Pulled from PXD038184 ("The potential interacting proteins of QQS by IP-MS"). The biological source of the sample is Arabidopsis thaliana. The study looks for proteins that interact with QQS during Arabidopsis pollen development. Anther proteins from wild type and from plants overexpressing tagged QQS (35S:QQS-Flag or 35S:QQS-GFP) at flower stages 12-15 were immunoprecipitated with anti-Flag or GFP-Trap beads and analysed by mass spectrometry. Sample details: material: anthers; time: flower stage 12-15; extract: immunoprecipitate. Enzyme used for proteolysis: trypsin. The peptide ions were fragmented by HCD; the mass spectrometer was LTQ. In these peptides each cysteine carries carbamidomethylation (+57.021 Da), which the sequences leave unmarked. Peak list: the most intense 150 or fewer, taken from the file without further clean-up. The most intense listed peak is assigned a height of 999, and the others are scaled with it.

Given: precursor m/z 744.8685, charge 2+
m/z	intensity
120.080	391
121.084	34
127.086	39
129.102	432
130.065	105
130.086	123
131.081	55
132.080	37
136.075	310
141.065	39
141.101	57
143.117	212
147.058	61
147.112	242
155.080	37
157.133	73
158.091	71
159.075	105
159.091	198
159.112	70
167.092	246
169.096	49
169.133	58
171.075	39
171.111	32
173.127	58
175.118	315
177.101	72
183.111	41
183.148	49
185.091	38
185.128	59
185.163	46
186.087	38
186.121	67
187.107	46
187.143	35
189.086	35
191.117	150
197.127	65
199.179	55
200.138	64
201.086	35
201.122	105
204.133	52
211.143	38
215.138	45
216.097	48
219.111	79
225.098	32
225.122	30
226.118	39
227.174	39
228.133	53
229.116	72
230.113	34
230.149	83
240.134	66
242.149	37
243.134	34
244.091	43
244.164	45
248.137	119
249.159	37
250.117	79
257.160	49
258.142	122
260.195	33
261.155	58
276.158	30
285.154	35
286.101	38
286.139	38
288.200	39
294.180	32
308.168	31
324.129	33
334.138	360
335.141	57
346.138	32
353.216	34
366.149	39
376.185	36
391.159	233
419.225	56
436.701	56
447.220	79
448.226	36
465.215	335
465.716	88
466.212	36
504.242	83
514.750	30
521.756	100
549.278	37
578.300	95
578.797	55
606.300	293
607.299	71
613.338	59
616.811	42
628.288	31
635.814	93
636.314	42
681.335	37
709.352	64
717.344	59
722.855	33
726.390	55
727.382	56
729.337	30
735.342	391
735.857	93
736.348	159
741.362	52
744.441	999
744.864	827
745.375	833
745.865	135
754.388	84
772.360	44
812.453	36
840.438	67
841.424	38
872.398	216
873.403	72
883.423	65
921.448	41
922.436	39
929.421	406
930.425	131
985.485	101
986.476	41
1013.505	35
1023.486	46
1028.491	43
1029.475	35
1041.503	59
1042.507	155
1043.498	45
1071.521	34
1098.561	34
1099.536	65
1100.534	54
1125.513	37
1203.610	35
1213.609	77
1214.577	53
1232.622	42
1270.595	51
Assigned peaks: nothing assigned
Candidate sequences: no confident match
Precursor neutral mass: 1487.722 Da